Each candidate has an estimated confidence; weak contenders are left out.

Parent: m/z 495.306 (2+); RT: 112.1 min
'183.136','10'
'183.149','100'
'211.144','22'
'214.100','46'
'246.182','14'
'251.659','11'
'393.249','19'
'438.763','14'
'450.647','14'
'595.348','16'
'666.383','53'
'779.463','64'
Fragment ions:
| m/z | ion |
|---|---|
| 246.182 | y(2) +VK |
| 393.249 | y(3) +F |
| 595.348 | y(5) +TT |
| 666.383 | y(6) +A |
| 779.463 | y(7) +L |
| 438.763 | y(8)²⁺ +P |
| 211.144 | b(2) +LP |
| 183.149 | a(2) |
Peptide call: LPLATTFVK (confident, 99%)
Modified residues: none | Calculated mass: 988.5957 Da | Share of listed intensity explained: 79% | Cleavages seen: 6 of 8 | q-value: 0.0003 | Observed mass: 988.597 Da

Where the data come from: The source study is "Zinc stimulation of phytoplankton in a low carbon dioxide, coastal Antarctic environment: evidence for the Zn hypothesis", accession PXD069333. Shipboard incubation experiments with natural coastal Antarctic phytoplankton communities tested whether zinc, iron and vitamin B12 limit growth. Seawater was amended with iron, zinc, B12, combinations, or the iron chelator desferrioxamine B, and the biomass was analysed by metaproteomics to detect zinc and iron stress proteins. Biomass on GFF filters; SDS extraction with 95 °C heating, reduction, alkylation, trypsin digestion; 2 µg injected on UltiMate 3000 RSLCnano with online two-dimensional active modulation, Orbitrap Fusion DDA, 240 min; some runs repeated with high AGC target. Recorded for this sample: organism: marine phytoplankton community (marine metagenome); material: seawater particulate biomass on GFF filter; setting: coastal Antarctic surface ocean, shipboard incubation; treatment: unamended control. Proteins were digested with trypsin. Measurements were performed with Orbitrap Fusion as the instrument.